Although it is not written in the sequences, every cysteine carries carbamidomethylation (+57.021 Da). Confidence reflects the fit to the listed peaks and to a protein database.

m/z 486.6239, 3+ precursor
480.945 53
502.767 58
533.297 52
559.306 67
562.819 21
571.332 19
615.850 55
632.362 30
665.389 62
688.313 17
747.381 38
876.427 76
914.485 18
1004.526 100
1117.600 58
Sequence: KVILKEDVTDLGK, 0.99
Monoisotopic mass: 1456.8501 Da | Error: -0.2 ppm | Share of listed intensity explained: 95% | Bond coverage: 9 of 12 | Observed mass: 1456.850 Da | Order taken from the database: T9-D10, L11-K13
Peak labels:
y5	533.297
y6	632.362
y7	747.381
y8	876.427
y9	1004.526
y9++	502.767
y10	1117.600
y10++	559.306
y11++	615.850
y12++	665.389
b10++	571.332
b10-NH3++	562.819
precursor-NH3+++	480.945

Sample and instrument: This sample is of Arabidopsis thaliana origin. Recorded for this sample: material: rosette leaf, StrepTactin affinity eluate. The digest was prepared with trypsin. Source instrument: Q Exactive.